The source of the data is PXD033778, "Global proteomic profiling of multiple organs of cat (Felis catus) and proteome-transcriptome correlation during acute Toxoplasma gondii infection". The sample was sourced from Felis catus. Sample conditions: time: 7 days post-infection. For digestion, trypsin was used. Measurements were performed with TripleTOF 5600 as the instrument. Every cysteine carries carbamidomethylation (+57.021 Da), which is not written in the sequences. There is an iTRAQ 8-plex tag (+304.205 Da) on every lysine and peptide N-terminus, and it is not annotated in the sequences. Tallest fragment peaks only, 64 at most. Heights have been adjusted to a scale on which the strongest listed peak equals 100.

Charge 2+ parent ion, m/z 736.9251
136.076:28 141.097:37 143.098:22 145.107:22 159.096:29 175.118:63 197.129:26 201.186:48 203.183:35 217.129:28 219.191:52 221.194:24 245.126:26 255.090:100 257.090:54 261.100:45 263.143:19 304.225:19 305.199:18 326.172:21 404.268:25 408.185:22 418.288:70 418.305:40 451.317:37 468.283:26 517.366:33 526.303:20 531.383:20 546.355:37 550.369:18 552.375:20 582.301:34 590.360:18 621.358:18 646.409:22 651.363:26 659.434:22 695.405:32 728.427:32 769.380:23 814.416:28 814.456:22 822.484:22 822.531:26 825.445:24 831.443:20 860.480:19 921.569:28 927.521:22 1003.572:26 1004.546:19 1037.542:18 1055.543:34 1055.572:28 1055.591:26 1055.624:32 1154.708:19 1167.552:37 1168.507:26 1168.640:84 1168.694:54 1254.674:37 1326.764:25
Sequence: LQLYVFVMR [fairly confident]
PTMs: only the fixed ones; Formula: C63[13C]7H113N16[15N]O15S; Backbone bonds with an ion: 6 of 8; Source protein: Calcium dependent secretion activator (CADPS, A0ABI7XQ34); Location: 122-130; Species: Felis catus
Labelled peaks:
136.076 28 immonium Y
141.097 37 unassigned
143.098 22 unassigned
145.107 22 unassigned
159.096 29 unassigned
175.118 63 y1
197.129 26 unassigned
201.186 48 unassigned
203.183 35 unassigned
217.129 28 unassigned
219.191 52 unassigned
221.194 24 unassigned
245.126 26 unassigned
255.090 100 unassigned
257.090 54 unassigned
261.100 45 unassigned
263.143 19 unassigned
304.225 19 unassigned
305.199 18 unassigned
326.172 21 unassigned
404.268 25 unassigned
408.185 22 unassigned
418.288 70 unassigned
418.305 40 unassigned
451.317 37 unassigned
468.283 26 unassigned
517.366 33 unassigned
526.303 20 unassigned
531.383 20 unassigned
546.355 37 b2
550.369 18 unassigned
552.375 20 unassigned
582.301 34 unassigned
590.360 18 unassigned
621.358 18 unassigned
646.409 22 unassigned
651.363 26 y5
659.434 22 b3
695.405 32 unassigned
728.427 32 precursor-NH3++
769.380 23 unassigned
814.416 28 y6
814.456 22 unassigned
822.484 22 unassigned
822.531 26 unassigned
825.445 24 unassigned
831.443 20 unassigned
860.480 19 unassigned
921.569 28 b5
927.521 22 y7
1003.572 26 unassigned
1004.546 19 unassigned
1037.542 18 unassigned
1055.543 34 unassigned
1055.572 28 y8
1055.591 26 unassigned
1055.624 32 unassigned
1154.708 19 unassigned
1167.552 37 unassigned
1168.507 26 unassigned
1168.640 84 unassigned
1168.694 54 unassigned
1254.674 37 unassigned
1326.764 25 unassigned